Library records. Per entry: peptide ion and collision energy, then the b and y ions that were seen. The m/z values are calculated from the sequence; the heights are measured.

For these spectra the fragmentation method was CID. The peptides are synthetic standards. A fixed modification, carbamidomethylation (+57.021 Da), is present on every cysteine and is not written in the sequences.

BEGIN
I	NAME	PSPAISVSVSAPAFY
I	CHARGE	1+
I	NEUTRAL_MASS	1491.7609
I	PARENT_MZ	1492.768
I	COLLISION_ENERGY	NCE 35
| Mass | relative abundance | annotation |
| --- | --- | --- |
| 466.266 | 15 | b5 |
| 497.239 | 10 | y4 |
| 553.298 | 7 | b6 |
| 568.277 | 3 | y5 |
| 652.366 | 16 | b7 |
| 655.309 | 2 | y6 |
| 739.398 | 11 | b8 |
| 754.377 | 2 | y7 |
| 838.467 | 16 | b9 |
| 841.409 | 7 | y8 |
| 925.499 | 19 | b10 |
| 940.477 | 3 | y9 |
| 996.536 | 62 | b11 |
| 1027.510 | 5 | y10 |
| 1093.589 | 4 | b12 |
| 1140.594 | 2 | y11 |
| 1164.626 | 18 | b13 |
| 1308.683 | 24 | y13 |
| 1311.694 | 100 | b14 |
| 1395.715 | 1 | y14 |
END

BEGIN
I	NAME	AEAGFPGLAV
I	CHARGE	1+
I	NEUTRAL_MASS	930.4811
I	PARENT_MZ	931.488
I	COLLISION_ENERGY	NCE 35
| Mass | relative abundance | annotation |
| --- | --- | --- |
| 456.282 | 98 | y5 |
| 476.214 | 3 | b5 |
| 573.267 | 2 | b6 |
| 603.350 | 7 | y6 |
| 630.288 | 6 | b7 |
| 660.372 | 6 | y7 |
| 731.409 | 14 | y8 |
| 743.372 | 79 | b8 |
| 814.409 | 100 | b9 |
| 860.451 | 4 | y9 |
END

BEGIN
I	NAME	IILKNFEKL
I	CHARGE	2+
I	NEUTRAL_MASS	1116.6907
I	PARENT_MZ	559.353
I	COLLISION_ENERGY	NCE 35
| Mass | relative abundance | annotation |
| --- | --- | --- |
| 227.175 | 27 | b2 |
| 260.197 | 13 | y2 |
| 340.259 | 5 | b3 |
| 389.239 | 6 | y3 |
| 429.758 | 2 | b7++ |
| 446.269 | 55 | y7++ |
| 468.354 | 3 | b4 |
| 493.805 | 16 | b8++ |
| 502.811 | 86 | y8++ |
| 536.308 | 15 | y4 |
| 582.397 | 4 | b5 |
| 650.351 | 27 | y5 |
| 729.466 | 6 | b6 |
| 778.446 | 37 | y6 |
| 858.508 | 50 | b7 |
| 891.530 | 100 | y7 |
| 986.603 | 5 | b8 |
| 1004.614 | 6 | y8 |
END

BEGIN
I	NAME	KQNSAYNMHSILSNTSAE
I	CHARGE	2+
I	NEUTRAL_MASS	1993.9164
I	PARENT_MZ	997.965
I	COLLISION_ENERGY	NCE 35
| Mass | relative abundance | annotation |
| --- | --- | --- |
| 371.204 | 3 | b3 |
| 407.177 | 3 | y4 |
| 458.236 | 2 | b4 |
| 521.220 | 5 | y5 |
| 529.273 | 4 | b5 |
| 529.759 | 2 | y10++ |
| 537.743 | 2 | b9++ |
| 581.259 | 5 | b10++ |
| 608.252 | 10 | y6 |
| 637.801 | 4 | b11++ |
| 652.301 | 2 | y12++ |
| 692.336 | 11 | b6 |
| 694.343 | 11 | b12++ |
| 721.336 | 21 | y7 |
| 737.859 | 8 | b13++ |
| 769.351 | 5 | y14++ |
| 794.880 | 14 | b14++ |
| 806.379 | 10 | b7 |
| 812.867 | 2 | y15++ |
| 834.420 | 10 | y8 |
| 845.404 | 30 | b15++ |
| 869.889 | 6 | y16++ |
| 888.920 | 32 | b16++ |
| 921.452 | 11 | y9 |
| 924.439 | 100 | b17++ |
| 933.918 | 18 | y17++ |
| 937.420 | 22 | b8 |
| 1058.511 | 21 | y10 |
| 1074.479 | 38 | b9 |
| 1161.511 | 16 | b10 |
| 1189.552 | 10 | y11 |
| 1274.595 | 48 | b11 |
| 1303.595 | 12 | y12 |
| 1387.679 | 48 | b12 |
| 1466.658 | 9 | y13 |
| 1474.711 | 10 | b13 |
| 1537.695 | 4 | y14 |
| 1588.754 | 4 | b14 |
| 1624.727 | 2 | y15 |
| 1689.801 | 1 | b15 |
| 1738.770 | 5 | y16 |
END

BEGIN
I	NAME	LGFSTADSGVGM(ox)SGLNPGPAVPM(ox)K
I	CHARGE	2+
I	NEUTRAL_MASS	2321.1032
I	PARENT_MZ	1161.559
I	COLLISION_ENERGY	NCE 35
| Mass | relative abundance | annotation |
| --- | --- | --- |
| 391.201 | 47 | y3 |
| 490.269 | 6 | y4 |
| 561.307 | 2 | y5 |
| 577.298 | 1 | b6 |
| 658.359 | 10 | y6 |
| 665.828 | 1 | y13++ |
| 692.325 | 9 | b7 |
| 715.381 | 6 | y7 |
| 779.357 | 3 | b8 |
| 812.433 | 100 | y8 |
| 815.900 | 2 | y17++ |
| 836.378 | 2 | b9 |
| 908.932 | 3 | y19++ |
| 926.476 | 31 | y9 |
| 935.447 | 12 | b10 |
| 959.456 | 3 | y20++ |
| 992.468 | 2 | b11 |
| 1002.972 | 4 | y21++ |
| 1039.560 | 5 | y10 |
| 1076.506 | 2 | y22++ |
| 1096.582 | 12 | y11 |
| 1105.017 | 3 | y23++ |
| 1139.504 | 9 | b12 |
| 1183.614 | 16 | y12 |
| 1226.536 | 5 | b13 |
| 1283.557 | 2 | b14 |
| 1330.649 | 5 | y13 |
| 1387.671 | 41 | y14 |
| 1396.641 | 15 | b15 |
| 1486.739 | 5 | y15 |
| 1510.684 | 68 | b16 |
| 1543.761 | 14 | y16 |
| 1607.737 | 1 | b17 |
| 1630.793 | 17 | y17 |
| 1664.758 | 8 | b18 |
| 1745.820 | 9 | y18 |
| 1761.811 | 1 | b19 |
| 1816.857 | 4 | y19 |
| 1832.848 | 5 | b20 |
| 1931.917 | 60 | b21 |
END

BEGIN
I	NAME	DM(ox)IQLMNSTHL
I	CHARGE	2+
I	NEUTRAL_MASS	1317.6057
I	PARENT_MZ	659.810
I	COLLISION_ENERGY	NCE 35
| Mass | relative abundance | annotation |
| --- | --- | --- |
| 263.070 | 6 | b2 |
| 269.161 | 1 | y2 |
| 286.145 | 3 | y5++ |
| 370.208 | 2 | y3 |
| 376.154 | 8 | b3 |
| 408.208 | 1 | y7++ |
| 457.241 | 7 | y4 |
| 472.237 | 3 | y8++ |
| 504.212 | 4 | b4 |
| 528.779 | 100 | y9++ |
| 571.283 | 10 | y5 |
| 594.263 | 30 | b10++ |
| 602.297 | 9 | y10++ |
| 617.296 | 7 | b5 |
| 702.324 | 9 | y6 |
| 748.337 | 4 | b6 |
| 815.408 | 9 | y7 |
| 862.380 | 2 | b7 |
| 943.467 | 7 | y8 |
| 1056.551 | 5 | y9 |
END

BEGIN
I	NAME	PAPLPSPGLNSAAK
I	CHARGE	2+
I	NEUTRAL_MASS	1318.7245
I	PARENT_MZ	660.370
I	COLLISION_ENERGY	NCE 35
| Mass | relative abundance | annotation |
| --- | --- | --- |
| 266.150 | 4 | b3 |
| 379.234 | 17 | b4 |
| 471.256 | 45 | y10++ |
| 476.287 | 1 | b5 |
| 527.798 | 2 | y11++ |
| 563.319 | 3 | b6 |
| 576.325 | 100 | y12++ |
| 611.843 | 10 | y13++ |
| 757.420 | 11 | y8 |
| 844.452 | 3 | y9 |
| 941.505 | 96 | y10 |
| 1054.589 | 2 | y11 |
| 1151.642 | 10 | y12 |
| 1173.626 | 1 | b13 |
END

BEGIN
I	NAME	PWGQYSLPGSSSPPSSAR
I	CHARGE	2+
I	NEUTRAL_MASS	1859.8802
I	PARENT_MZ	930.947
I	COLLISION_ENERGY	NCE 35
| Mass | relative abundance | annotation |
| --- | --- | --- |
| 284.139 | 2 | b2 |
| 341.161 | 1 | b3 |
| 420.220 | 1 | y4 |
| 438.215 | 2 | y9++ |
| 469.219 | 6 | b4 |
| 517.273 | 2 | y5 |
| 614.326 | 17 | y6 |
| 615.310 | 8 | y13++ |
| 632.283 | 5 | b5 |
| 701.358 | 8 | y7 |
| 719.315 | 4 | b6 |
| 760.871 | 3 | y15++ |
| 788.390 | 6 | y8 |
| 789.381 | 3 | y16++ |
| 832.399 | 15 | b7 |
| 875.422 | 3 | y9 |
| 882.421 | 17 | y17++ |
| 1029.496 | 100 | y11 |
| 1073.505 | 2 | b10 |
| 1142.580 | 10 | y12 |
| 1160.537 | 2 | b11 |
| 1229.612 | 17 | y13 |
| 1247.569 | 6 | b12 |
| 1392.675 | 6 | y14 |
| 1520.734 | 3 | y15 |
| 1577.755 | 5 | y16 |
| 1615.739 | 1 | b16 |
| 1686.776 | 2 | b17 |
END

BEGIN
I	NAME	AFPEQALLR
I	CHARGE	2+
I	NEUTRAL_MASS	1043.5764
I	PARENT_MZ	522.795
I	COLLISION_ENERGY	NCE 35
| Mass | relative abundance | annotation |
| --- | --- | --- |
| 219.113 | 3 | b2 |
| 288.203 | 1 | y2 |
| 300.695 | 2 | y5++ |
| 413.743 | 100 | y7++ |
| 487.277 | 1 | y8++ |
| 826.478 | 14 | y7 |
| 870.472 | 1 | b8 |
END

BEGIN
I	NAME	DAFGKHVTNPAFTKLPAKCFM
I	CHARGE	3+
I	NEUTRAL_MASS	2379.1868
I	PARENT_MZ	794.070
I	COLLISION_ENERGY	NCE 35
| Mass | relative abundance | annotation |
| --- | --- | --- |
| 297.127 | 7 | y2 |
| 334.140 | 3 | b3 |
| 377.175 | 2 | y6++ |
| 391.161 | 6 | b4 |
| 457.157 | 13 | y3 |
| 485.741 | 3 | b9++ |
| 497.764 | 3 | y8++ |
| 519.256 | 5 | b5 |
| 534.267 | 5 | b10++ |
| 548.288 | 3 | y9++ |
| 569.786 | 16 | b11++ |
| 585.252 | 9 | y4 |
| 621.822 | 10 | y10++ |
| 643.320 | 21 | b12++ |
| 656.289 | 6 | y5 |
| 657.341 | 4 | y11++ |
| 693.844 | 15 | b13++ |
| 705.867 | 11 | y12++ |
| 753.342 | 94 | y6 |
| 755.383 | 29 | b7 |
| 757.891 | 23 | b14++ |
| 762.889 | 8 | y13++ |
| 813.413 | 9 | y14++ |
| 814.433 | 63 | b15++ |
| 856.431 | 11 | b8 |
| 862.947 | 24 | y15++ |
| 866.426 | 45 | y7 |
| 898.478 | 18 | b17++ |
| 931.476 | 100 | y16++ |
| 962.526 | 48 | b18++ |
| 970.474 | 21 | b9 |
| 994.521 | 15 | y8 |
| 995.524 | 12 | y17++ |
| 1024.034 | 15 | y18++ |
| 1042.541 | 12 | b19++ |
| 1067.527 | 1 | b10 |
| 1095.569 | 21 | y9 |
| 1097.569 | 7 | y19++ |
| 1116.075 | 6 | b20++ |
| 1138.564 | 9 | b11 |
| 1242.637 | 17 | y10 |
| 1285.632 | 10 | b12 |
| 1313.674 | 2 | y11 |
| 1386.680 | 3 | b13 |
| 1410.727 | 3 | y12 |
| 1514.775 | 1 | b14 |
| 1625.818 | 1 | y14 |
| 1627.859 | 2 | b15 |
END

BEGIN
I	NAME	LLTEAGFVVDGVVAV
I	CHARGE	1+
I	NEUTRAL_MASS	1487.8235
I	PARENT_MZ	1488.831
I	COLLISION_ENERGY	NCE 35
| Mass | relative abundance | annotation |
| --- | --- | --- |
| 559.309 | 2 | y6 |
| 658.377 | 4 | y7 |
| 732.393 | 2 | b7 |
| 757.445 | 5 | y8 |
| 831.461 | 18 | b8 |
| 930.529 | 19 | b9 |
| 961.535 | 1 | y10 |
| 1045.556 | 28 | b10 |
| 1102.578 | 30 | b11 |
| 1201.646 | 100 | b12 |
| 1262.663 | 3 | y13 |
| 1300.715 | 92 | b13 |
| 1371.752 | 68 | b14 |
| 1375.747 | 5 | y14 |
END

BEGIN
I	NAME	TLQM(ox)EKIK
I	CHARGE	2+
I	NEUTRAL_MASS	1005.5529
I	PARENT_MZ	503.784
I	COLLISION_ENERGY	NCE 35
| Mass | relative abundance | annotation |
| --- | --- | --- |
| 147.113 | 7 | y1 |
| 215.139 | 31 | b2 |
| 260.197 | 21 | y2 |
| 343.198 | 7 | b3 |
| 388.292 | 100 | y3 |
| 396.718 | 62 | y6++ |
| 430.731 | 3 | b7++ |
| 453.260 | 34 | y7++ |
| 490.233 | 10 | b4 |
| 517.334 | 10 | y4 |
| 619.276 | 21 | b5 |
| 664.370 | 41 | y5 |
| 747.371 | 21 | b6 |
| 792.428 | 90 | y6 |
| 860.455 | 76 | b7 |
END

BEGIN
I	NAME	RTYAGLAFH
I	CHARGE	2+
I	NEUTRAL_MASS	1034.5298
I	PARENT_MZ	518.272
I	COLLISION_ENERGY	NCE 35
| Mass | relative abundance | annotation |
| --- | --- | --- |
| 156.077 | 23 | y1 |
| 303.145 | 18 | y2 |
| 367.203 | 1 | b7++ |
| 374.182 | 8 | y3 |
| 421.219 | 1 | b3 |
| 487.266 | 3 | y4 |
| 492.257 | 3 | b4 |
| 544.288 | 2 | y5 |
| 549.278 | 3 | b5 |
| 615.325 | 2 | y6 |
| 662.362 | 15 | b6 |
| 733.399 | 41 | b7 |
| 879.436 | 2 | y8 |
| 880.468 | 100 | b8 |
END

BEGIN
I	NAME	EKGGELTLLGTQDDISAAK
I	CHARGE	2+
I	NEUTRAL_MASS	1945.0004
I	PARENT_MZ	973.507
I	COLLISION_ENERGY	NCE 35
| Mass | relative abundance | annotation |
| --- | --- | --- |
| 315.166 | 2 | b3 |
| 372.188 | 2 | b4 |
| 376.219 | 5 | y4 |
| 471.269 | 2 | b9++ |
| 474.735 | 2 | y9++ |
| 489.303 | 12 | y5 |
| 499.779 | 4 | b10++ |
| 501.230 | 3 | b5 |
| 550.303 | 2 | b11++ |
| 559.788 | 1 | y11++ |
| 604.330 | 16 | y6 |
| 614.314 | 6 | b6 |
| 616.330 | 2 | y12++ |
| 666.854 | 2 | y13++ |
| 715.362 | 7 | b7 |
| 719.357 | 15 | y7 |
| 723.396 | 3 | y14++ |
| 729.360 | 3 | b14++ |
| 785.902 | 2 | b15++ |
| 787.917 | 2 | y15++ |
| 816.428 | 4 | y16++ |
| 828.446 | 17 | b8 |
| 829.418 | 7 | b16++ |
| 844.939 | 9 | y17++ |
| 847.416 | 15 | y8 |
| 864.936 | 3 | b17++ |
| 900.455 | 6 | b18++ |
| 908.986 | 12 | y18++ |
| 941.530 | 85 | b9 |
| 948.463 | 20 | y9 |
| 998.552 | 2 | b10 |
| 1005.485 | 100 | y10 |
| 1099.599 | 5 | b11 |
| 1118.569 | 46 | y11 |
| 1227.658 | 4 | b12 |
| 1231.653 | 21 | y12 |
| 1332.701 | 26 | y13 |
| 1342.685 | 8 | b13 |
| 1445.785 | 10 | y14 |
| 1457.712 | 11 | b14 |
| 1570.796 | 6 | b15 |
| 1574.827 | 1 | y15 |
| 1631.849 | 2 | y16 |
| 1688.870 | 6 | y17 |
| 1728.865 | 2 | b17 |
END